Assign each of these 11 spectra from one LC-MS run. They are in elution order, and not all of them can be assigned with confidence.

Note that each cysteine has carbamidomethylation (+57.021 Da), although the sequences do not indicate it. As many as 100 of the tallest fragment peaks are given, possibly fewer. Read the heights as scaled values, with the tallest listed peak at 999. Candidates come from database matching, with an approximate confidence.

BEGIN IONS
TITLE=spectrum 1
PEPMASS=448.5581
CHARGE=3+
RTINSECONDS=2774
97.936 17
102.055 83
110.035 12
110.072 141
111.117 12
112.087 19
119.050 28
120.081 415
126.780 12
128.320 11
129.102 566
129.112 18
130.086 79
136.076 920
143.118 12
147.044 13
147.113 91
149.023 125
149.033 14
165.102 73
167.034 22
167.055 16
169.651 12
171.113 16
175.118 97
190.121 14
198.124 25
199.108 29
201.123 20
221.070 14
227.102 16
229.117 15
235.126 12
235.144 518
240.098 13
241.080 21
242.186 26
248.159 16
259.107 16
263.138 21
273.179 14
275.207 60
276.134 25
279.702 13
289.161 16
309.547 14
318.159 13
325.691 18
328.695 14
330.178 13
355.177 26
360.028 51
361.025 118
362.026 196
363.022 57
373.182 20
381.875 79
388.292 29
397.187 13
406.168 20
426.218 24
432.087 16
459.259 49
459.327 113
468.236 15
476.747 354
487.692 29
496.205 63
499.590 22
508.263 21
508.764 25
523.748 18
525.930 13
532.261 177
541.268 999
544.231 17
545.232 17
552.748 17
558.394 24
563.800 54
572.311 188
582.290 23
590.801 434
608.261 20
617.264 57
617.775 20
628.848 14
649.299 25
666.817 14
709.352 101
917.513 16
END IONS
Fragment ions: 175.118 = y1 | 289.161 = y2 | 426.218 = y3 | 709.352 = y5 | 355.177 = y5++ | 476.747 = y7++ | 541.268 = y8++ | 590.801 = y9++ | 263.138 = b2 | 318.159 = b5++ | 468.236 = y7-NH3++ | 532.261 = y8-H2O++ | 582.290 = y9-NH3++ | 235.144 = a2 | 201.123 = internal VE-CO | 229.117 = internal VE | 373.182 = internal ESR | 102.055 = imm. E | 110.072 = imm. H | 112.087 = imm. R-NH3 | 129.112 = imm. R | 136.076 = imm. Y
Match: YVESRPWHNR
Reliability: 99%
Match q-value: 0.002

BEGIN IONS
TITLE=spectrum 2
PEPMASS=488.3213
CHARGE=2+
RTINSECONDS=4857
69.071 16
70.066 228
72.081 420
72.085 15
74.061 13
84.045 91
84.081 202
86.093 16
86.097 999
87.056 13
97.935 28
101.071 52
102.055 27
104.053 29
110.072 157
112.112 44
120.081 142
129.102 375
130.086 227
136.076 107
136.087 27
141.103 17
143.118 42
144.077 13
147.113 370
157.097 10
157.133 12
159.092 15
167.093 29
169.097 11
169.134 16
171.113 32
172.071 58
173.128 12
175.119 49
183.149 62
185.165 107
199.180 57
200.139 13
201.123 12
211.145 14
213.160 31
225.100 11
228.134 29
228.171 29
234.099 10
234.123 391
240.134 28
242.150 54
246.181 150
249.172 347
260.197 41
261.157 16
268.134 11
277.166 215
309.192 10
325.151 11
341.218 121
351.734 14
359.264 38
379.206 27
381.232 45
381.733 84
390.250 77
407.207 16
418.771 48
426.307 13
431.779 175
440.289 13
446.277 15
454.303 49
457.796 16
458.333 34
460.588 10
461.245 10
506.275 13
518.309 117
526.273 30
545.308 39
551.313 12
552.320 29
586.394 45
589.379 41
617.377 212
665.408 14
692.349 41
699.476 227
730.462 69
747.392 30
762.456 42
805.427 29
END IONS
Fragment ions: 147.113 = y1 | 246.181 = y2 | 359.264 = y3 | 458.333 = y4 | 586.394 = y5 | 699.476 = y6 | 418.771 = y7++ | 277.166 = b2 | 390.250 = b3 | 518.309 = b4 | 617.377 = b5 | 309.192 = b5++ | 730.462 = b6 | 129.102 = y1-H2O | 130.086 = y1-NH3 | 228.171 = y2-H2O | 112.112 = a1 | 249.172 = a2 | 589.379 = a5 | 185.165 = internal VI-CO | 200.139 = internal QV-CO | 213.160 = internal VI | 228.134 = internal QV | 242.150 = internal LQ | 341.218 = internal LQV | 379.206 = internal HLQ | 440.289 = internal QVIV | 454.303 = internal LQVI | 72.081 = imm. V | 84.045 = imm. Q-NH3 | 84.081 = imm. K-NH3 | 86.097 = imm. L/I | 101.071 = imm. Q | 110.072 = imm. H
Match: (+26)-LHLQVIVK
Reliability: 90%
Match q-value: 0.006

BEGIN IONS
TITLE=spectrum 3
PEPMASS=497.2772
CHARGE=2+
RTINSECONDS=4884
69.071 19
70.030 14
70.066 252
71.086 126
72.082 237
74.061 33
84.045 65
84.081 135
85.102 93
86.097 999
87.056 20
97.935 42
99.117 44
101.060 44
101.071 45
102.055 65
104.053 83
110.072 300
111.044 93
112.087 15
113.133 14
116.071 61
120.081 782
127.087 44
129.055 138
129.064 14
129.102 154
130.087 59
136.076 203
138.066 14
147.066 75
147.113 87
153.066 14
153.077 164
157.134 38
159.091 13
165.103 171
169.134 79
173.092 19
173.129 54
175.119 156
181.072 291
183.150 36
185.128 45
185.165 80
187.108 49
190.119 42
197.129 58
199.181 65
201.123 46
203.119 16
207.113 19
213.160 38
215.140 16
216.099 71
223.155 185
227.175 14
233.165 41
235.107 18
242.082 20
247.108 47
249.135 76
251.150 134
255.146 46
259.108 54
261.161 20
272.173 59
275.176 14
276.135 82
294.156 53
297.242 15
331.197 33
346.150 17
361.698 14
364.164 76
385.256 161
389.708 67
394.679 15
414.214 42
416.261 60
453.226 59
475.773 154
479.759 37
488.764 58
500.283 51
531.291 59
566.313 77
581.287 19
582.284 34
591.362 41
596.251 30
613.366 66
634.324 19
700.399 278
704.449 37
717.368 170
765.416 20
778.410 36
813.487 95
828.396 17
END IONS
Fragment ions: 175.119 = y1 | 272.173 = y2 | 385.256 = y3 | 500.283 = y4 | 613.366 = y5 | 700.399 = y6 | 813.487 = y7 | 181.072 = b1 | 294.156 = b2 | 361.698 = b6++ | 255.146 = y2-NH3 | 153.077 = a1 | 488.764 = precursor-NH3++ | 70.066 = imm. P | 86.097 = imm. L/I | 110.072 = imm. H | 112.087 = imm. R-NH3
Match: (carb)-HISLDIPR
Reliability: 90%
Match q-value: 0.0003

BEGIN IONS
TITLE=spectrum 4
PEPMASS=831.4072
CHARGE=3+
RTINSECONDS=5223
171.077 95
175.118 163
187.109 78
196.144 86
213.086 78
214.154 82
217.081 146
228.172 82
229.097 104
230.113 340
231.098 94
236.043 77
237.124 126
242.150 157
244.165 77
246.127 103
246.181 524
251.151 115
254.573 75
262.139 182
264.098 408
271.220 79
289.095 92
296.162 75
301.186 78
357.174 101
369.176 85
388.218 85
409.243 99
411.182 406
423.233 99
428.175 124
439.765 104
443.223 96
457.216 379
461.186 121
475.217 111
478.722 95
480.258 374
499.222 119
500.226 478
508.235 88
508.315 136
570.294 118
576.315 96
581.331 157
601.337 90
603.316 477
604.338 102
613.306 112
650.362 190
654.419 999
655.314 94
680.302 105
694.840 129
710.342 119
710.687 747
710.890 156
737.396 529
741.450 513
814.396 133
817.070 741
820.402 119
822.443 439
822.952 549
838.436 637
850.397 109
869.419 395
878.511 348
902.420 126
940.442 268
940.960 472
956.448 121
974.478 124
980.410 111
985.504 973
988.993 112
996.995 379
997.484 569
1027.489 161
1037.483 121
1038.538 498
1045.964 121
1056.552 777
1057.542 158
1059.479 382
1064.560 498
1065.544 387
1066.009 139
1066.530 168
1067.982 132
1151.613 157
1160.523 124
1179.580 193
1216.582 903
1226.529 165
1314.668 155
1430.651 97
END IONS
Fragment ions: 246.181 = y2 | 654.419 = y6 | 741.450 = y7 | 878.511 = y8 | 439.765 = y8++ | 1038.538 = y9 | 1151.613 = y10 | 576.315 = y10++ | 940.442 = y16++ | 996.995 = y17++ | 710.687 = y18+++ | 264.098 = b2 | 500.226 = b4 | 613.306 = b5 | 814.396 = b7 | 508.235 = b9++ | 228.172 = y2-H2O | 499.222 = b9-H2O++ | 1160.523 = b10-H2O | 296.162 = internal PPT | 409.243 = internal PPTI | 411.182 = internal LCH | 508.315 = internal PPTIV
Match: (carb)-YGVHISNNSYYLCHSPPTIVK
Reliability: 90%
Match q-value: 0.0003

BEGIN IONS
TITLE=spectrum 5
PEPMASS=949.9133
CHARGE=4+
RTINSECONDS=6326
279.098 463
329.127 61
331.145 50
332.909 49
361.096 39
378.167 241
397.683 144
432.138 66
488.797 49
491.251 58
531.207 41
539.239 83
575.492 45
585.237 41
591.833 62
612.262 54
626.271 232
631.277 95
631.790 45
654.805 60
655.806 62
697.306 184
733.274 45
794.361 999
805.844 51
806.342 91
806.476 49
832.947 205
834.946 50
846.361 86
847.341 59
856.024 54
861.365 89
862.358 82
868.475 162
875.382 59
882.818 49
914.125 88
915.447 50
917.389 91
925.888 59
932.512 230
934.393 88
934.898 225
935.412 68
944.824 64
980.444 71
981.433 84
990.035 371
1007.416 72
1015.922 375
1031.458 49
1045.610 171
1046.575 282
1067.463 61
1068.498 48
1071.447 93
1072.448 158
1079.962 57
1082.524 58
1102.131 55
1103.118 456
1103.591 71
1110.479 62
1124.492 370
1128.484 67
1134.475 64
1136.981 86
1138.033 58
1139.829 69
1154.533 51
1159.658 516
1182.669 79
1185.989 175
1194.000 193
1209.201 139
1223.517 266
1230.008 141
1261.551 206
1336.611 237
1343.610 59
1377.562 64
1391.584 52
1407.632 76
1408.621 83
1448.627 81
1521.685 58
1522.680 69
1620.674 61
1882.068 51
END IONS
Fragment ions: 539.239 = y4 | 626.271 = y5 | 697.306 = y6 | 794.361 = y7 | 397.683 = y7++ | 980.444 = y8 | 1067.463 = y9 | 1124.492 = y10 | 1261.551 = y11 | 631.277 = y11++ | 805.844 = y14++ | 934.393 = y16++ | 1015.922 = y17++ | 1079.962 = y18++ | 1136.981 = y19++ | 1194.000 = y20++ | 279.098 = b2 | 378.167 = b3 | 491.251 = b4 | 875.382 = b7 | 1223.517 = b10 | 612.262 = b10++ | 1336.611 = b11 | 1407.632 = b12 | 1521.685 = b13 | 861.365 = y15-NH3++ | 925.888 = y16-NH3++ | 1007.416 = y17-NH3++ | 1071.447 = y18-NH3++ | 806.342 = y14++ iso1 | 934.898 = y16++ iso1 | 1522.680 = b13 iso1
Match: YDVLSCHSFNLANNQYEQYADHGSWPASGFCR isolated at M+3
Reliability: 95%
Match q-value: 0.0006

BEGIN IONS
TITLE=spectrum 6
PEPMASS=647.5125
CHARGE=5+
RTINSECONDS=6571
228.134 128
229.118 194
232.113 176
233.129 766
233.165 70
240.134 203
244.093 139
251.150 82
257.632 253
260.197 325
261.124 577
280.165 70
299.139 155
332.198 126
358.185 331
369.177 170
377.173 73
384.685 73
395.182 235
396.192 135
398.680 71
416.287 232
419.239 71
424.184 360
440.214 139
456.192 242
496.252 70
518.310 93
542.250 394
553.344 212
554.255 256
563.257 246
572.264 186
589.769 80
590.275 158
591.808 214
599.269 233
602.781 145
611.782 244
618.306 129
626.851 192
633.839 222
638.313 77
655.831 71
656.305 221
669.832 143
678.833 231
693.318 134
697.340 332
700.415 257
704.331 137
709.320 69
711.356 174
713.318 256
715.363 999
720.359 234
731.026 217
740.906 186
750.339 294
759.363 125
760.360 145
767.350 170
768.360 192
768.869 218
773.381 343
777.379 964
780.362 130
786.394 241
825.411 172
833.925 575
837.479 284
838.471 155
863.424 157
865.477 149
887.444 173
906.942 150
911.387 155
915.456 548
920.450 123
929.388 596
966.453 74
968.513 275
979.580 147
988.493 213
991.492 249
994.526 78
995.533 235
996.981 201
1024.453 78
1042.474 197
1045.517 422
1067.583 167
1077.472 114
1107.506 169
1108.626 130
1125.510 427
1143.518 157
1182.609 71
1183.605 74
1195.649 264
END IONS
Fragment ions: 260.197 = y2 | 416.287 = y4 | 553.344 = y5 | 700.415 = y6 | 837.479 = y7 | 419.239 = y7++ | 968.513 = y8 | 1067.583 = y9 | 1182.609 = y10 | 591.808 = y10++ | 655.831 = y11++ | 720.359 = y12++ | 777.379 = y13++ | 833.925 = y14++ | 915.456 = y15++ | 996.981 = y16++ | 1045.517 = y17++ | 697.340 = y17+++ | 731.026 = y18+++ | 395.182 = b3 | 542.250 = b4 | 599.269 = b5 | 713.318 = b7 | 929.388 = b9 | 1042.474 = b10 | 1143.518 = b11 | 572.264 = b11++ | 711.356 = y12-H2O++ | 768.869 = y13-NH3++ | 825.411 = y14-NH3++ | 906.942 = y15-NH3++ | 377.173 = b3-H2O | 398.680 = b8-H2O++ | 911.387 = b9-H2O | 456.192 = b9-H2O++ | 1024.453 = b10-H2O | 1125.510 = b11-H2O | 563.257 = b11-H2O++ | 611.782 = b12-H2O++ | 693.318 = b13-H2O++ | 228.134 = internal LN | 229.118 = internal DL | 233.129 = internal PY-CO | 244.093 = internal NE | 261.124 = internal PY | 424.184 = internal PYY | 440.214 = internal YYL | 1183.605 = y10 iso1
Match: HAWFGGGTDLTPYYLNEQDVMHFHGVLK isolated at M+1
Reliability: 99%
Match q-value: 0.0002

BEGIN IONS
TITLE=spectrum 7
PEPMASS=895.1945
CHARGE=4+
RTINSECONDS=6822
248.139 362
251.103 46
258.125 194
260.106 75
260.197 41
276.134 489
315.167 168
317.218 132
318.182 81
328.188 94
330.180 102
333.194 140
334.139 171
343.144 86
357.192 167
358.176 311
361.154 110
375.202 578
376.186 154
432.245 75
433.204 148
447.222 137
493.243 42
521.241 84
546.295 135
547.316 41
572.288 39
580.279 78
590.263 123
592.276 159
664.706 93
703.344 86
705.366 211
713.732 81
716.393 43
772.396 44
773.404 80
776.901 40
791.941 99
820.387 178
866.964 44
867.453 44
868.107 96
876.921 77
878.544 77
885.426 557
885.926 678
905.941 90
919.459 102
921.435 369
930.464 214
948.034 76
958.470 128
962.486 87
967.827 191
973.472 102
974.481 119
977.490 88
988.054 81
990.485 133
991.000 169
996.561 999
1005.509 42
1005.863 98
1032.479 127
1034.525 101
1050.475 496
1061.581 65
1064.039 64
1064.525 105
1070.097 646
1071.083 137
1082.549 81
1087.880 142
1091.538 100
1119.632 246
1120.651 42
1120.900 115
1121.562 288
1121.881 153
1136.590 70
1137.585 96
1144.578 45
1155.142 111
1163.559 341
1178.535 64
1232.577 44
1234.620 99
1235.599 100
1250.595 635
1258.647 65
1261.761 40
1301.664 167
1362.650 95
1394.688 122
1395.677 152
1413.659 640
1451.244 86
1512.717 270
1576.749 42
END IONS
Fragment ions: 333.194 = y2 | 547.316 = y4 | 991.000 = y17++ | 1136.590 = y19++ | 1301.664 = y22++ | 868.107 = y22+++ | 1451.244 = y24++ | 967.827 = y24+++ | 1005.509 = y25+++ | 1034.525 = y26+++ | 1087.880 = y27+++ | 1120.900 = y28+++ | 315.167 = b3 | 974.481 = b8 | 919.459 = b15++ | 1394.688 = b24++
Match: SQVCSILWSNEYKEIISGHGFSQHQLTIWK isolated at M+2
Reliability: 35%

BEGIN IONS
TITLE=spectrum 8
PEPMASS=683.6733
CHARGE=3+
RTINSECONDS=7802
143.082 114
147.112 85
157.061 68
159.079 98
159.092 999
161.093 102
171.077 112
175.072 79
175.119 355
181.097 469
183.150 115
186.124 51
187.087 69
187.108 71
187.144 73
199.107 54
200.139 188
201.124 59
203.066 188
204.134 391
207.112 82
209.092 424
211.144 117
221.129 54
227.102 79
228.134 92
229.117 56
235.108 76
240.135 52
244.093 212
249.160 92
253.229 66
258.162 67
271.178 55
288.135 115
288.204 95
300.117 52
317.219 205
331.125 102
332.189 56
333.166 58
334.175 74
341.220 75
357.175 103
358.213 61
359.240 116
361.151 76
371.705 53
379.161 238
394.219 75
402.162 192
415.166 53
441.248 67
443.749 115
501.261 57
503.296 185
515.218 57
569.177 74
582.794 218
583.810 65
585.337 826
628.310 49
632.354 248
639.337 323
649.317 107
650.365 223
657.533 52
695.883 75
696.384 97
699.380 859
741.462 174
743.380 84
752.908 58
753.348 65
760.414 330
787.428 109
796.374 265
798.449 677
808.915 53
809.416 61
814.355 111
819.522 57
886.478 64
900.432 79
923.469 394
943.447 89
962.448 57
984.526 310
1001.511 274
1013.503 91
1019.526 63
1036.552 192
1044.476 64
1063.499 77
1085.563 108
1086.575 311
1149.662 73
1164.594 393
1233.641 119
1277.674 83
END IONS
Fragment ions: 147.112 = y1 | 204.134 = y2 | 317.219 = y3 | 503.296 = y4 | 650.365 = y5 | 787.428 = y6 | 394.219 = y6++ | 886.478 = y7 | 443.749 = y7++ | 1001.511 = y8 | 501.261 = y8++ | 1164.594 = y9 | 582.794 = y9++ | 1277.674 = y10 | 639.337 = y10++ | 695.883 = y11++ | 752.908 = y12++ | 227.102 = b2 | 186.124 = y2-H2O | 187.108 = y2-NH3 | 808.915 = y13-NH3++ | 209.092 = b2-H2O | 753.348 = b7-H2O | 199.107 = a2 | 341.220 = internal NLL | 357.175 = internal ENL | 159.092 = imm. W | 696.384 = y11++ iso1 | 809.416 = y13-NH3++ iso1
Match: EPSTENLLYDVHFWIGK isolated at M+1
Reliability: 95%
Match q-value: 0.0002

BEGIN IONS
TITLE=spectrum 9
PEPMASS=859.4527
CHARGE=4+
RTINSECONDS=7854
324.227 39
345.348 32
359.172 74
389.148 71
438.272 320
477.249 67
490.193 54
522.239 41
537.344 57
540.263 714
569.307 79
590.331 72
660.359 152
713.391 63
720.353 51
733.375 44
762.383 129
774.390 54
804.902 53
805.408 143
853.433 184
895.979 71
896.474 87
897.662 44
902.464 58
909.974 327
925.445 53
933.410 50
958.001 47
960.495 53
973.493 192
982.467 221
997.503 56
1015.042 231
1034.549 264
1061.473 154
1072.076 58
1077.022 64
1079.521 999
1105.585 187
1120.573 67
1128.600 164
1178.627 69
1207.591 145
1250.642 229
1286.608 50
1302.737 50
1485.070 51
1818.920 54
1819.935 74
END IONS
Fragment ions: 477.249 = y4 | 590.331 = y5 | 762.383 = y7 | 925.445 = y8 | 982.467 = y9 | 1079.521 = y10 | 540.263 = y10++ | 1250.642 = b11 | 804.902 = b14++ | 853.433 = b15++ | 1818.920 = b16 | 909.974 = b16++ | 1015.042 = b18++ | 1128.600 = b20++ | 324.227 = internal IPI | 359.172 = internal PFN | 389.148 = internal DLC | 438.272 = internal PIIN | 490.193 = internal PGYGD | 569.307 = internal PFNPI | 805.408 = b14++ iso1 | 1819.935 = b16 iso1
Match: KKYGITDEMALPFNPIPIINVPGYGDLCAVK isolated at M+1
Reliability: 85%
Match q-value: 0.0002

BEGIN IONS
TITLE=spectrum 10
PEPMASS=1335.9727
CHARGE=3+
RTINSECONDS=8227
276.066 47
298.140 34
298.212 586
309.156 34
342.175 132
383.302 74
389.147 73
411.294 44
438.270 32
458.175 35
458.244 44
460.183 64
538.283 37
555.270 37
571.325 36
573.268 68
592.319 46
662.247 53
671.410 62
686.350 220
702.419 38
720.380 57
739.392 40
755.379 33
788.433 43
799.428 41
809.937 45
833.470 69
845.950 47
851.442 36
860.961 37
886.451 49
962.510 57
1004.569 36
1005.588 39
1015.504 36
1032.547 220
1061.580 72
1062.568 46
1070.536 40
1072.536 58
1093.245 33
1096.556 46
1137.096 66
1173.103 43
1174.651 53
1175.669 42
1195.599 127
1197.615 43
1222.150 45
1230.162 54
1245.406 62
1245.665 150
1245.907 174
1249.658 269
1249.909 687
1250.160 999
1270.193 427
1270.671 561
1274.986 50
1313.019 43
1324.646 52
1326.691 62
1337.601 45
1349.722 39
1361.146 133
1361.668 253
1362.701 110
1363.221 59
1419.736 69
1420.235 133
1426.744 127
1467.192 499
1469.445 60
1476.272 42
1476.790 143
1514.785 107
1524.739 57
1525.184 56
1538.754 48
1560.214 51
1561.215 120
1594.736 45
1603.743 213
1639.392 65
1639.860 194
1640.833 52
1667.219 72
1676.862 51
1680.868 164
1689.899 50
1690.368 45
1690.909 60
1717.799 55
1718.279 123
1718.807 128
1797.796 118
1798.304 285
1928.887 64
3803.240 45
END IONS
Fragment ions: 538.283 = y4 | 788.433 = y6 | 1032.547 = y8 | 1195.599 = y9 | 1324.646 = y10 | 1639.860 = y13 | 1928.887 = y15 | 1361.146 = y22++ | 1467.192 = y24++ | 1560.214 = y26++ | 1603.743 = y27++ | 1717.799 = y29++ | 1797.796 = y30++ | 298.212 = b3 | 411.294 = b4 | 571.325 = b5 | 686.350 = b6 | 799.428 = b7 | 1072.536 = b10 | 1419.736 = y11-H2O | 1594.736 = y27-H2O++ | 383.302 = a4 | 389.147 = internal ICD | 458.244 = internal LAIC | 460.183 = internal AICD | 1798.304 = y30++ iso1
Match: LLAICDISADPDGSLEFMKECTTIEYPFHLYDIK isolated at M+1
Reliability: 90%
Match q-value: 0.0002

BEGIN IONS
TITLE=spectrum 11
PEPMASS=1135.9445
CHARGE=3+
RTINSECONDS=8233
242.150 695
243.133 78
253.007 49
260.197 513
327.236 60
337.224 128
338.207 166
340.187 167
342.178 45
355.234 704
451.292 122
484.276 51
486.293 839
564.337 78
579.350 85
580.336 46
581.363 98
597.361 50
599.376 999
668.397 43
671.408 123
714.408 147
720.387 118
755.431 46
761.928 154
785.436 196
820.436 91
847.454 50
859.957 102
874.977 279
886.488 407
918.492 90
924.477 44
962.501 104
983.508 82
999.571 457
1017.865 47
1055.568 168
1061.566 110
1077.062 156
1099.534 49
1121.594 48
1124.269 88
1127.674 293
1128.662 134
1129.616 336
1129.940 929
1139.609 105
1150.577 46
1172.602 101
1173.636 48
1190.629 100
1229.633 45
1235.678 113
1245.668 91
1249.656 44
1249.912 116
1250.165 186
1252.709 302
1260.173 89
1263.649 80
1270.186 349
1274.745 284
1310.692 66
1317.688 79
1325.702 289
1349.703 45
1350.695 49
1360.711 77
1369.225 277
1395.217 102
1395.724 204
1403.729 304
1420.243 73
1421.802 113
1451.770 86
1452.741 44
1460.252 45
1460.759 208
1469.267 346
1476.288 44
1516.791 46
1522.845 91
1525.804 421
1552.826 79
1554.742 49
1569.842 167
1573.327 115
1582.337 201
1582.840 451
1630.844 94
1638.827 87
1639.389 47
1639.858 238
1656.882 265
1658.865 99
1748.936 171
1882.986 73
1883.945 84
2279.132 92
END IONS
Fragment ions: 260.197 = y2 | 486.293 = y4 | 599.376 = y5 | 714.408 = y6 | 785.436 = y7 | 886.488 = y8 | 999.571 = y9 | 1127.674 = y10 | 564.337 = y10++ | 1274.745 = y11 | 1421.802 = y12 | 1522.845 = y13 | 761.928 = y13++ | 1748.936 = y15 | 874.977 = y15++ | 918.492 = y16++ | 1077.062 = y19++ | 1325.702 = y23++ | 1369.225 = y24++ | 1469.267 = y26++ | 1525.804 = y27++ | 1582.337 = y28++ | 242.150 = b2 | 355.234 = b3 | 597.361 = b5 | 668.397 = b6 | 755.431 = b7 | 1252.709 = b11 | 1569.842 = b14 | 1656.882 = b15 | 1882.986 = b17 | 1260.173 = b22++ | 1310.692 = b23++ | 1403.729 = b25++ | 1573.327 = b28++ | 581.363 = y5-H2O | 1360.711 = y24-NH3++ | 1395.724 = y25-H2O++ | 1460.759 = y26-NH3++ | 1516.791 = y27-H2O++ | 337.224 = b3-H2O | 338.207 = b3-NH3 | 451.292 = b4-NH3 | 579.350 = b5-H2O | 580.336 = b5-NH3 | 1235.678 = b11-NH3 | 1552.826 = b14-NH3 | 1639.858 = b15-NH3 | 820.436 = b15-NH3++ | 1395.217 = b25-NH3++ | 1451.770 = b26-NH3++ | 327.236 = a3 | 1129.616 = precursor-H2O+++ | 1129.940 = precursor-NH3+++ | 243.133 = internal IE | 340.187 = internal LPE | 1582.840 = y28++ iso1
Match: QLIIEASPMRLPGYSPETFFKLTADLPELK isolated at M+1
Reliability: 99%
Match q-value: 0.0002

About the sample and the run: Species of origin: Nematostella vectensis. The proteins underwent trypsin digestion. Data were collected with HCD fragmentation on Q Exactive.